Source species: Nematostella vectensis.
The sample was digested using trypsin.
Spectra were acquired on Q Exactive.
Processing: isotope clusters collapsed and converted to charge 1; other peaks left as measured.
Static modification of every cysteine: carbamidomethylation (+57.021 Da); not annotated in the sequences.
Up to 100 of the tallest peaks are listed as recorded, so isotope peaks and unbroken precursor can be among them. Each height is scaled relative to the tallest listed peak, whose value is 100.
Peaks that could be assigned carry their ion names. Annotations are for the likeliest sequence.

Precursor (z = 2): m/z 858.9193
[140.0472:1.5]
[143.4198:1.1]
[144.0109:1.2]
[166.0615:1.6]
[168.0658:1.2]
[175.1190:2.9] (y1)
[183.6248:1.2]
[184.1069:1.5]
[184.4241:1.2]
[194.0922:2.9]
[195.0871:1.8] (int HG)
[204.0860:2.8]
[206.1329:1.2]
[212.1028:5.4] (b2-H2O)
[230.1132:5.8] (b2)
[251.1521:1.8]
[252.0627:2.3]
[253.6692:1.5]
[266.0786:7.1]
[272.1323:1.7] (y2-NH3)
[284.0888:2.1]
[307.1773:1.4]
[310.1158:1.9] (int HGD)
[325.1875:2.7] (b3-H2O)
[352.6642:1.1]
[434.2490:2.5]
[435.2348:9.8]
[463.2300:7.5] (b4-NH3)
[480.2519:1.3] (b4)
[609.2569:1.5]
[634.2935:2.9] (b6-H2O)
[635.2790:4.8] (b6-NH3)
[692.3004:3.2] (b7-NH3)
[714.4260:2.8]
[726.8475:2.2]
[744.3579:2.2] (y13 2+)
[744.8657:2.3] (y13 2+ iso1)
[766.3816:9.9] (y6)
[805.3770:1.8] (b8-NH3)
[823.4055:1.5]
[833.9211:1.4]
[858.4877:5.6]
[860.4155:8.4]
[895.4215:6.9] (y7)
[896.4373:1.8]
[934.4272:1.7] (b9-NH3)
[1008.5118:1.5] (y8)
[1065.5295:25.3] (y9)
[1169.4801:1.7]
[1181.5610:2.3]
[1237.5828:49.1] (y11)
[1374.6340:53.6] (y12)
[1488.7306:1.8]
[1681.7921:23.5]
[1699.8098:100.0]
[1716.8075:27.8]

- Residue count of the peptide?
  Length: 15 residues.

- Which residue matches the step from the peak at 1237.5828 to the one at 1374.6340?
  The step is 137.0512; histidine (H) has residue mass 137.0589 and matches it.

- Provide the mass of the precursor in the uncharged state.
  Computed: 1715.824 Da. Method: (m/z − 1.00728) × 2.

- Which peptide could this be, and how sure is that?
  QTLHGDGIEYNSLNR, 99%

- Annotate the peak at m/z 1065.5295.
  Ion: y9. m/z: 1065.5295. Corresponds to the last 9 residues (GIEYNSLNR), charge 1+.

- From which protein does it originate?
  Choline/carnitine acyltransferase domain-containing protein (NEMVEDRAFT_v1g95805, A7RW65), residues 282 to 296; it is shared, with other genes numbering 1.

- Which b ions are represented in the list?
  b2 and b4.

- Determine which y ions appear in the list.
  y1, y6, y7, y8, y9, y11, y12 and y13.